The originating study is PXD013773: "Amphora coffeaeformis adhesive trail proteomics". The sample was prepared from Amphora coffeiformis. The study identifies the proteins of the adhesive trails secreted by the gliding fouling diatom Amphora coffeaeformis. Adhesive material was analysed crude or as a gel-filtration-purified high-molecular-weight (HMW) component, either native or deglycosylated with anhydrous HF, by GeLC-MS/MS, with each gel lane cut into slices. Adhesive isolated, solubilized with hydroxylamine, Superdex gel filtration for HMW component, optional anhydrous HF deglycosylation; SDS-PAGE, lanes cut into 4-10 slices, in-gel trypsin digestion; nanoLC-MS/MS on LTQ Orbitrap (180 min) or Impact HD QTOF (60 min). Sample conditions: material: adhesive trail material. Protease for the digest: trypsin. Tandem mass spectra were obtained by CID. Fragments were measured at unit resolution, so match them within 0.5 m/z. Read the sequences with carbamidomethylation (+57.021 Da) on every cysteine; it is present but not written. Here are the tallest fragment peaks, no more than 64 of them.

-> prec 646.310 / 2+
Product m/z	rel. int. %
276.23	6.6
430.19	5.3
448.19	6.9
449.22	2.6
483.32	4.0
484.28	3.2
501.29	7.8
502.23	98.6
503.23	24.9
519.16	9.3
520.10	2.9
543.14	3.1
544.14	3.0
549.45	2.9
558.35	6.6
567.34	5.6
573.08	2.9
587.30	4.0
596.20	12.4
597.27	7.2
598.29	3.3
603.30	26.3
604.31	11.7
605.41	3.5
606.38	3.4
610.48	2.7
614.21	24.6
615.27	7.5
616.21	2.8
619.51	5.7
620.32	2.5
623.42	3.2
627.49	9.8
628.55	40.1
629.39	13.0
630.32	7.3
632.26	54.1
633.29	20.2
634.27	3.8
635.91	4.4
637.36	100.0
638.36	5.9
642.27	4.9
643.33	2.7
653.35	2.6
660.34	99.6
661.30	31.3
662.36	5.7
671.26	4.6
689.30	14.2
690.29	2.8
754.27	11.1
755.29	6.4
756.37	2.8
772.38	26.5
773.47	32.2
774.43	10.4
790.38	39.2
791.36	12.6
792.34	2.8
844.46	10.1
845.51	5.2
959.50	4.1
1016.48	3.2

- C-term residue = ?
  R, arginine.

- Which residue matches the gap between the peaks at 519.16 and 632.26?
  Peak-to-peak difference 113.10; matches leucine or isoleucine (L/I), residue mass 113.08.

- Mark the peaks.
  276.23 y2 +TR; 502.23 y4 +PE; 603.30 y5 +T; 660.34 y6 +G; 773.47 y7 +L; 844.46 y8 +A; 959.50 y9 +D; 448.19 b5; 519.16 b6 +A; 632.26 b7 +L; 689.30 b8 +G; 790.38 b9 +T; 1016.48 b11 +PE; 642.27 y6-H2O; 430.19 b5-H2O; 501.29 b6-H2O; 614.21 b7-H2O; 671.26 b8-H2O; 772.38 b9-H2O; 637.36 precursor-H2O++; 449.22 b5 iso1; 503.23 y4 iso1; 520.10 b6 iso1; 604.31 y5 iso1; 615.27 b7-H2O iso1; 633.29 b7 iso1; 661.30 y6 iso1; 690.29 b8 iso1; 774.43 y7 iso1; 791.36 b9 iso1; 845.51 y8 iso1

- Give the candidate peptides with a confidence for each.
  ASSSDALGTPETR
Estimated confidence: 0.99